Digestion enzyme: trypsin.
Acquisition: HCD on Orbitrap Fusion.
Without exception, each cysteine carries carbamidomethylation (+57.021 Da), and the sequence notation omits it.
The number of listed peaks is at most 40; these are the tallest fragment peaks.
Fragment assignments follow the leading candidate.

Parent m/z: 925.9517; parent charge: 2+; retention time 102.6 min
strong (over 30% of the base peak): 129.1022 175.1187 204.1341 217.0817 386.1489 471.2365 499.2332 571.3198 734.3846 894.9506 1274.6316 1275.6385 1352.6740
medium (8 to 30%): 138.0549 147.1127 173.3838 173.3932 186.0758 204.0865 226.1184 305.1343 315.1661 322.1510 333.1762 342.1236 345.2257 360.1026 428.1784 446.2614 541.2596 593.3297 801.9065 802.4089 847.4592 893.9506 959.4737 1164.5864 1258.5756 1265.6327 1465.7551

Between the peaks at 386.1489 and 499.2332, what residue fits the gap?
The step is 113.0843; leucine or isoleucine (L/I) has residue mass 113.0841 and matches it.

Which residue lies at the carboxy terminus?
Residue: lysine (K).

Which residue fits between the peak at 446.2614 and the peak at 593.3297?
The gap is 147.0683, which matches phenylalanine (F), residue mass 147.0684.

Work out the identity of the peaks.
y_1 147.11
y_2 204.13
y_3 333.18
y_4 446.26
y_5 593.33
y_12 1164.59
y_13 1265.63
y_14 1352.67
y_15 1465.76
y_16(2+) 801.91
b_3 386.15
b_4 499.23
b_13 1258.58
y_1-H2O 129.10
y_3-H2O 315.17
b_3-CH4SO 322.15
a_4 471.24
prec-CH4SO(2+) 893.95
y_16(2+) iso1 802.41

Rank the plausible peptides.
M(+15.99)THISTGGGASLEFLEGK
Probability: 99%
Other contenders: none close

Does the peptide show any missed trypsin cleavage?
None present.